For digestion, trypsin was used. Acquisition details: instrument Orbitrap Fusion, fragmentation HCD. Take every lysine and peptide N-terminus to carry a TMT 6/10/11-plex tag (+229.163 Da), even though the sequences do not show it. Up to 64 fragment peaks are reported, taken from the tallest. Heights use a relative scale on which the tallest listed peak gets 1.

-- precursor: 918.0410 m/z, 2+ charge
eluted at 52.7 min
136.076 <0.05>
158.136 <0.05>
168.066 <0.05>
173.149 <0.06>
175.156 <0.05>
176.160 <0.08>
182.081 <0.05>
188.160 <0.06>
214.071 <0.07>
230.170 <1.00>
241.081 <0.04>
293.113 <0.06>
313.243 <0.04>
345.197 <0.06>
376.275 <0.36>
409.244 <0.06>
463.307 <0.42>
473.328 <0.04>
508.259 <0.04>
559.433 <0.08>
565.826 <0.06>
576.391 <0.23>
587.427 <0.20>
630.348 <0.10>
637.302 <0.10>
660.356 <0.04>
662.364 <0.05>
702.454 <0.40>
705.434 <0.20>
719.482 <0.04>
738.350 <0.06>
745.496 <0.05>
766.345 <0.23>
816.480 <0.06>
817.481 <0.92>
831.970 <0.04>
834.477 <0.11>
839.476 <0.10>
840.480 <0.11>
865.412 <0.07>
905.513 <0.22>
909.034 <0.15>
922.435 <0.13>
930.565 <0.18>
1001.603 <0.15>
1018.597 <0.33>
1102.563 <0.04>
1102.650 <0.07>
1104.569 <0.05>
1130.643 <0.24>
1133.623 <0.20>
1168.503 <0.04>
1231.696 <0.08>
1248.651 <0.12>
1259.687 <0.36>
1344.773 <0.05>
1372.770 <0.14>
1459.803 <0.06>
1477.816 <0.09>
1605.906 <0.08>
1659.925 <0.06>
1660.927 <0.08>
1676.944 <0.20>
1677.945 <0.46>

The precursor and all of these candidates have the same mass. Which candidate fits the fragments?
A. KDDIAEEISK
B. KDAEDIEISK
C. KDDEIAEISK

A, namely KDDIAEEISK. b and y ions matched: 20 for A, 14 for B and 16 for C.

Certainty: confident, 99%
Ion assignments: y1 = 376.275 | y2 = 463.307 | y3 = 576.391 | y4 = 705.434 | y5 = 834.477 | y6 = 905.513 | y7 = 1018.597 | y8 = 1133.623 | y9 = 1248.651 | b1 = 587.427 | b2 = 702.454 | b3 = 817.481 | b4 = 930.565 | b5 = 1001.603 | b6 = 1130.643 | b6^2 = 565.826 | b7 = 1259.687 | b7^2 = 630.348 | b8 = 1372.770 | b9 = 1459.803 | a1 = 559.433 | a6 = 1102.650 | a7 = 1231.696 | a8 = 1344.773 | p-18^2 = 909.034 | intact tag = 230.170